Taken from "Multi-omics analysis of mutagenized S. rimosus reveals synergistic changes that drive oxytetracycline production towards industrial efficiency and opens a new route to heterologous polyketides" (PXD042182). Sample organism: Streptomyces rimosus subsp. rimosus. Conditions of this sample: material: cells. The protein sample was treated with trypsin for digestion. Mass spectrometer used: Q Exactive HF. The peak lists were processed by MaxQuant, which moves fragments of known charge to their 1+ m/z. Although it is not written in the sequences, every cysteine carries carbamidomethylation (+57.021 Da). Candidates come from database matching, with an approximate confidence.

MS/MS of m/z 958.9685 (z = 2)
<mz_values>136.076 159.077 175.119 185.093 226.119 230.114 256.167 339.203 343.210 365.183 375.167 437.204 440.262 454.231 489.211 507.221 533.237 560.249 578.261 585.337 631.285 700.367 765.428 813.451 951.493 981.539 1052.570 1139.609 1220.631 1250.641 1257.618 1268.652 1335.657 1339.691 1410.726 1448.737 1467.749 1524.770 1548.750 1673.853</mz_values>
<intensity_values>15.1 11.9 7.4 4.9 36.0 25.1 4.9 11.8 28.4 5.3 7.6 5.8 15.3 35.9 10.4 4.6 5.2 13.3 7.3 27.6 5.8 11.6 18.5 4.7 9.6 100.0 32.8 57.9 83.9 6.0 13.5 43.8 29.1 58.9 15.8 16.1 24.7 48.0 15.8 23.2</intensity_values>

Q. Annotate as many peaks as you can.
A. y1 175.12, y3 343.21, y5 585.34, y6 700.37, y7 813.45, y9 981.54, y10 1052.57, y11 1139.61, y12 1268.65, y13 1339.69, y14 1410.73, y15 1467.75, y16 1524.77, b2 159.08, b3 230.11, b6 507.22, b7 578.26, y12-H2O 1250.64, b4-H2O 375.17, b6-H2O 489.21, b7-H2O 560.25, b8-H2O 631.29, Imm-Y 136.08

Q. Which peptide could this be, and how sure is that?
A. SAAYGGAAESAPALDLEPAR
ID confidence: 99%
Next best: none in contention